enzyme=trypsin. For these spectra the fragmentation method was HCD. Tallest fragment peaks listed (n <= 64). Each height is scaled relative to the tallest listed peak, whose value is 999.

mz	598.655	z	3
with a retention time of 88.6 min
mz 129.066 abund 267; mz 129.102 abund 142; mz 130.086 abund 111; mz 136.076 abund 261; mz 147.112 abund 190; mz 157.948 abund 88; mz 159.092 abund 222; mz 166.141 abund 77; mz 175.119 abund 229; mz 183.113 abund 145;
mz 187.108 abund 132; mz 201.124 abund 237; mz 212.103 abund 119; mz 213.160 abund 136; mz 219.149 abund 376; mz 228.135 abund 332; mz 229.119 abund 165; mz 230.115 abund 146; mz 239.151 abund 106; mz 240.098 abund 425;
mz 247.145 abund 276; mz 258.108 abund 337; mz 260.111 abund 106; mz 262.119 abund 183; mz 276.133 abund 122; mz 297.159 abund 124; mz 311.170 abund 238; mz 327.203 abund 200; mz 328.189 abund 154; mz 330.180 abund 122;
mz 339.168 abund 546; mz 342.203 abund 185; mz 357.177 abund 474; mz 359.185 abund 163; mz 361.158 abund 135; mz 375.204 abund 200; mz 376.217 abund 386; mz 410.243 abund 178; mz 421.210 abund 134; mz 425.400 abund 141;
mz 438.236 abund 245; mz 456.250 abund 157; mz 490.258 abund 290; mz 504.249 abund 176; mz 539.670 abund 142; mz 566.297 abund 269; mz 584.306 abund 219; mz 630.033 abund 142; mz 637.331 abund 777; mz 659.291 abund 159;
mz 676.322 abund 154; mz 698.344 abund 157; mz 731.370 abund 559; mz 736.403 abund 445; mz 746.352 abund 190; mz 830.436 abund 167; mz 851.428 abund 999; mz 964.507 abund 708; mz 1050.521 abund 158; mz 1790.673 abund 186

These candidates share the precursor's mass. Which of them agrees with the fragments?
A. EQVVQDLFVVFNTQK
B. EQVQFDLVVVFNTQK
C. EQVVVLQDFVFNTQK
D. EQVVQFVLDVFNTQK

EQVVQFVLDVFNTQK (D).

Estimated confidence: very high, 99%
Labelled peaks: {"129.10": "y(1)-H2O", "130.09": "y(1)-NH3", "147.11": "y(1)", "201.12": "int(LD-CO)", "213.16": "int(VL)", "219.15": "int(FV-CO)", "228.14": "int(QV)", "229.12": "int(LD)", "230.12": "a(2)", "240.10": "b(2)-H2O", "247.15": "int(FV)", "258.11": "b(2)", "262.12": "int(FN)", "276.13": "int(QF)", "327.20": "int(QVV)", "328.19": "int(VLD)", "339.17": "b(3)-H2O", "357.18": "b(3)", "375.20": "int(VQF)", "376.22": "y(3)", "438.24": "b(4)-H2O", "456.25": "b(4)", "490.26": "y(4)", "566.30": "b(5)-H2O", "584.31": "b(5)", "637.33": "y(5)", "731.37": "b(6)", "736.40": "y(6)", "830.44": "b(7)", "851.43": "y(7)", "964.51": "y(8)"}